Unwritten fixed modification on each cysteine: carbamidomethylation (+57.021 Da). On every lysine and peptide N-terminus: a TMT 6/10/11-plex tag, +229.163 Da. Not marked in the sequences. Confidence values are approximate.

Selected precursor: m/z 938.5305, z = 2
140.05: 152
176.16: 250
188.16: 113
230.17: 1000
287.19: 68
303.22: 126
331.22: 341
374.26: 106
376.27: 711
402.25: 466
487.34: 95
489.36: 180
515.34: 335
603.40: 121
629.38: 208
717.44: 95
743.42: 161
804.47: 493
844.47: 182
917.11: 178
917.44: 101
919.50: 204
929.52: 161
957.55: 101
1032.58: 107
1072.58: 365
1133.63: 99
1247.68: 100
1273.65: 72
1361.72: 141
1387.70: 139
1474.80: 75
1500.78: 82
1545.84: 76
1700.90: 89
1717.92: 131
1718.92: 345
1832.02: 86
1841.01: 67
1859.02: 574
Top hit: TALNNTLDSNNIK
Confidence: very strong
Alternative assignments: none
Mods: only the fixed ones
Theoretical neutral mass: 1875.0467 Da
Mass error: -0.2 ppm
Explained intensity: 75%
Backbone bonds with an ion: 12 of 12
Protein's organism: Nematostella vectensis
Stretches of unproven order: none
Fragment assignments: 230.17 -> intact tag | 303.22 -> a1 | 331.22 -> b1 | 374.26 -> a2 | 376.27 -> y1 | 402.25 -> b2 | 487.34 -> a3 | 489.36 -> y2 | 515.34 -> b3 | 603.40 -> y3 | 629.38 -> b4 | 717.44 -> y4 | 743.42 -> b5 | 804.47 -> y5 | 844.47 -> b6 | 919.50 -> y6 | 929.52 -> precursor-H2O^2 | 957.55 -> b7 | 1032.58 -> y7 | 1072.58 -> b8 | 1133.63 -> y8 | 1247.68 -> y9 | 1273.65 -> b10 | 1361.72 -> y10 | 1387.70 -> b11 | 1474.80 -> y11 | 1500.78 -> b12 | 1545.84 -> y12

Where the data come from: The sample originates from Nematostella vectensis. Conditions of this sample: material: decellularized mesoglea (extracellular matrix). Enzymatic digestion was performed using trypsin. MS used: Q Exactive.